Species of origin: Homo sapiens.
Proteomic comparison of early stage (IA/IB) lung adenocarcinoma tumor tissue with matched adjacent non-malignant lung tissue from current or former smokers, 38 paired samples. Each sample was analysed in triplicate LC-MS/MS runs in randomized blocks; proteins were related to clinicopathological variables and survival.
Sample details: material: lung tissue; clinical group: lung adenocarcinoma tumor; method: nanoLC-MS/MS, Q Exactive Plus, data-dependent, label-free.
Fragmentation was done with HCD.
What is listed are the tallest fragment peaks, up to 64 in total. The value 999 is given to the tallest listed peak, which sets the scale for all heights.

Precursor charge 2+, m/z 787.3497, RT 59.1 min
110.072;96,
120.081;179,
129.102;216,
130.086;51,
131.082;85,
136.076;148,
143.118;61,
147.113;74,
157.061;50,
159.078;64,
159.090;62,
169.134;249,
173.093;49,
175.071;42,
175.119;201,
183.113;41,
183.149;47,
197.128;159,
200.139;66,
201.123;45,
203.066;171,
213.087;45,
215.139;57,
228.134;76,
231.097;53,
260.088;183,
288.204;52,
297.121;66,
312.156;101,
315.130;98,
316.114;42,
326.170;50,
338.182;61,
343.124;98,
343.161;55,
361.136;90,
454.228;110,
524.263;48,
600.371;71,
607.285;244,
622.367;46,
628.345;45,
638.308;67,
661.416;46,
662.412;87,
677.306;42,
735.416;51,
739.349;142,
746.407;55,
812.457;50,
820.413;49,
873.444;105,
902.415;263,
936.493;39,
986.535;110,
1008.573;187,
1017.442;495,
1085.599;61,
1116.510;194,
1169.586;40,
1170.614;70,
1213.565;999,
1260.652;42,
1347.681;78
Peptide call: SDGTPVN(deam)YTNWYR [99%]
Elemental formula: C70H96N18O24
Intensity explained: 59%
Cleavages seen: 11 of 12
Observed mass: 1572.685 Da
Order taken from the database: S1-D2
Fragment annotation: int(GT-CO) (131.082), immonium Y (136.076), int(GT) (159.078), immonium W (159.090), int(PV-CO) (169.134), a2 (175.071), y1 (175.119), int(PV) (197.128), b2 (203.066), b3 (260.088), int(PVN(deam)) (312.156), y2 (338.182), b4-H2O (343.124), b4 (361.136), y3 (524.263), y9²⁺ (607.285), y4 (638.308), y5 (739.349), y6 (902.415), y7 (1017.442), y8 (1116.510), y9 (1213.565)